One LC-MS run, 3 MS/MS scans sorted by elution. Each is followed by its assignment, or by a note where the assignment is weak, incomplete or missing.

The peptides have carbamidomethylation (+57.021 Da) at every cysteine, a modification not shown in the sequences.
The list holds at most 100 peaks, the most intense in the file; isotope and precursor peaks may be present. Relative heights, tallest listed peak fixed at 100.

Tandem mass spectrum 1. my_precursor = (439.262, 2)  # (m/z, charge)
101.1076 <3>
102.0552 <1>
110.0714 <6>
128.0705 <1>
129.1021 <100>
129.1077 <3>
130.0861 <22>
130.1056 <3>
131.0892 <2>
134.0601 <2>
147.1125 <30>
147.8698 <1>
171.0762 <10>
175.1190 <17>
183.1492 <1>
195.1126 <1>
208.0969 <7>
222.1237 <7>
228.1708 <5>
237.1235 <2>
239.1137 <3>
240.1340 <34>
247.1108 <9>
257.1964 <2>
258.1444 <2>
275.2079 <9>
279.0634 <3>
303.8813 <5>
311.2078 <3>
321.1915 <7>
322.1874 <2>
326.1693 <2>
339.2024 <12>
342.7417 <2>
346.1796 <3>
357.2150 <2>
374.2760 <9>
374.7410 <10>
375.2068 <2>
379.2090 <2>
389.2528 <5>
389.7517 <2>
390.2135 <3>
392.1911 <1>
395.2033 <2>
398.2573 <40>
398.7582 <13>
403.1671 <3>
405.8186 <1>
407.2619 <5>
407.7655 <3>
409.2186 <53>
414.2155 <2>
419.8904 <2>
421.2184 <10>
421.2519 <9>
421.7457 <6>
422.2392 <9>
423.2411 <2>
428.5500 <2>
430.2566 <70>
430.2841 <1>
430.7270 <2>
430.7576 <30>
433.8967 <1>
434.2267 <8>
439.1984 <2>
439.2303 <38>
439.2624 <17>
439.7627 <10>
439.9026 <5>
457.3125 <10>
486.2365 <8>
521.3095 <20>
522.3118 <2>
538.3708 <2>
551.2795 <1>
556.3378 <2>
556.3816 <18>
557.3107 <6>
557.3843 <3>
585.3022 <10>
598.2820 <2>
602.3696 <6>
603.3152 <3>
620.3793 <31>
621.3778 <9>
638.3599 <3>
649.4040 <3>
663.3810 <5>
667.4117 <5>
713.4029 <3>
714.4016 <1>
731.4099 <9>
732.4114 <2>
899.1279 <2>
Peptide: EKVM[Oxidation]VKK [98%]
Explained intensity: 59%
Cleavages seen: 6 of 6
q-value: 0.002
Residues the ladder does not order: none
Annotated peaks: 101.11 imm K | 102.06 a1 | 129.10 y1-H2O | 130.09 y1-NH3 | 130.11 y1-H2O isotope | 131.09 y1-NH3 isotope | 147.11 y1 | 240.13 b2-H2O | 257.20 y2-H2O | 258.14 b2 | 275.21 y2 | 339.20 b3-H2O | 342.74 y6-CH4SO++ | 346.18 internal VM[Oxidation]V | 357.22 b3 | 374.28 y3 | 374.74 y6++ | 375.21 internal KVM[Oxidation] | 407.26 prec-CH4SO++ | 407.77 prec-CH4SO++ isotope | 430.26 prec-H2O++ | 430.76 prec-H2O++ isotope | 439.26 prec++ | 439.76 prec++ isotope | 457.31 y4-CH4SO | 486.24 b4-H2O | 521.31 y4 | 522.31 y4 isotope | 556.38 y5-CH4SO | 557.38 y5-CH4SO isotope | 585.30 b5-H2O | 603.32 b5 | 620.38 y5 | 621.38 y5 isotope | 667.41 b6-CH4SO | 713.40 b6-H2O | 714.40 b6-H2O isotope | 731.41 b6 | 732.41 b6 isotope

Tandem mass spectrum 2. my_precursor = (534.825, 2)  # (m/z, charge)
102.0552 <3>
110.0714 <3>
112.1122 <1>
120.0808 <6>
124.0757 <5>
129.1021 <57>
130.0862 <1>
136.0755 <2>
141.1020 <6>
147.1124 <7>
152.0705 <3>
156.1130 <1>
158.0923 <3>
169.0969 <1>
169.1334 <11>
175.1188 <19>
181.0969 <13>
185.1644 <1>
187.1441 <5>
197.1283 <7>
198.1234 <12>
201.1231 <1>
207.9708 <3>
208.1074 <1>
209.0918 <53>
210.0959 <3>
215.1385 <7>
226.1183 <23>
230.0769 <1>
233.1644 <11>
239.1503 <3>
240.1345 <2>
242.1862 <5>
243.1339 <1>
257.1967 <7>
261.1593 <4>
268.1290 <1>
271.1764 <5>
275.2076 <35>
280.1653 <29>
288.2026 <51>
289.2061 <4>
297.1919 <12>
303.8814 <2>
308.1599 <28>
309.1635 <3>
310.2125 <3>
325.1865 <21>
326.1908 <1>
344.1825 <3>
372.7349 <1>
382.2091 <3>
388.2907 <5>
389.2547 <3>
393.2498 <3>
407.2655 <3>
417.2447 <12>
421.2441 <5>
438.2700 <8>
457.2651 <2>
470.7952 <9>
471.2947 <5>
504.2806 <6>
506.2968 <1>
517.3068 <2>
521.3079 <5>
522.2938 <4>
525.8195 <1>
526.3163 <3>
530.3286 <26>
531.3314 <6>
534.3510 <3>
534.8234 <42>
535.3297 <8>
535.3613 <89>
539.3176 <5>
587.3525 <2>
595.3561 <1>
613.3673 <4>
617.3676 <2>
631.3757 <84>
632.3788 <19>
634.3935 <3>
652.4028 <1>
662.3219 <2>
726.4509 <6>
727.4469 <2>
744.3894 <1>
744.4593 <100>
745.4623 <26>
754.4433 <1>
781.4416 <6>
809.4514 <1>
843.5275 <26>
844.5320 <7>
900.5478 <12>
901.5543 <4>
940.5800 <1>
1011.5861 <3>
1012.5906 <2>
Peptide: QPVGGLGLSIK [80%]; else other [20%]
Annotated peaks: 129.10 y1-H2O | 130.09 y1-NH3 | 147.11 y1 | 198.12 a2 | 208.11 b2-H2O | 209.09 b2-NH3 | 210.10 b2-NH3 isotope | 226.12 b2 | 242.19 y2-H2O | 297.19 a3 | 308.16 b3-NH3 | 309.16 b3-NH3 isotope | 325.19 b3 | 326.19 b3 isotope | 372.73 y8++ | 382.21 b4 | 470.80 y10++ | 471.29 y10++ isotope | 525.82 prec-H2O++ | 534.82 prec++ | 535.33 prec++ isotope | 726.45 y8-H2O | 744.46 y8 | 745.46 y8 isotope | 809.45 b9 | 843.53 y9 | 844.53 y9 isotope | 940.58 y10

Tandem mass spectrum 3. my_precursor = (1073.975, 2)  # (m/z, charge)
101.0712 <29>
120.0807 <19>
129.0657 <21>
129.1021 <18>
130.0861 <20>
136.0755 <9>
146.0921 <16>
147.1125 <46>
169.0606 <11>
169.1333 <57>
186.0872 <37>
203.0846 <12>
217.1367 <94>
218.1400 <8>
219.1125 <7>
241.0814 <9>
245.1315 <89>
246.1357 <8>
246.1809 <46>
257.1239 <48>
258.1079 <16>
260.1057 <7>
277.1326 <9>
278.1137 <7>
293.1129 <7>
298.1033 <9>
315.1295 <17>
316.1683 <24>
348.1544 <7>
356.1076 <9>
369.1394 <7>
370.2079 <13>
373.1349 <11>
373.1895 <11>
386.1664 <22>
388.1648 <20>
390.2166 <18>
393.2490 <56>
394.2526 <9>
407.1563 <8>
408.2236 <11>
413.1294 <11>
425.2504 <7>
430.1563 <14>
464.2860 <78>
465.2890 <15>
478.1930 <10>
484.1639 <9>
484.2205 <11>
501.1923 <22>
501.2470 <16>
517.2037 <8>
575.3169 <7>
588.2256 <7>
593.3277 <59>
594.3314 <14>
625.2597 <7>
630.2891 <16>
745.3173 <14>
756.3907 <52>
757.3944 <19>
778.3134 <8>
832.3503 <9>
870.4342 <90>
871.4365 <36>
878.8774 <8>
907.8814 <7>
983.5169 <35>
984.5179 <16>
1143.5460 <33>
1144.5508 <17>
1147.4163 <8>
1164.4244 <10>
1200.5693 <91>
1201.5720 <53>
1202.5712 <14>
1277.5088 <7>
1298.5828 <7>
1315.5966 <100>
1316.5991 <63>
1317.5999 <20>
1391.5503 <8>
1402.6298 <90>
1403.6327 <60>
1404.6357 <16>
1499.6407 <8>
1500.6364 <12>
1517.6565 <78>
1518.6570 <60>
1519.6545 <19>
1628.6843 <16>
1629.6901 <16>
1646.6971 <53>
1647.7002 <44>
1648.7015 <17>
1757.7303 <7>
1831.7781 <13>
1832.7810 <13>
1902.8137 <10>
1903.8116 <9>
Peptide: no peptide assigned

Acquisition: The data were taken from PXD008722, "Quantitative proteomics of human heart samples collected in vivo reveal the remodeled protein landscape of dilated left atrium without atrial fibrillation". Species sampled: Homo sapiens. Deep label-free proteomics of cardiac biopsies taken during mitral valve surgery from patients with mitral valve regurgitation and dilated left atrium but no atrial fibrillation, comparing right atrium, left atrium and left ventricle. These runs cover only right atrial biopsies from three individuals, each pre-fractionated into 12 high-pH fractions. The digesting enzyme was trypsin. Spectra were recorded on Q Exactive using HCD fragmentation.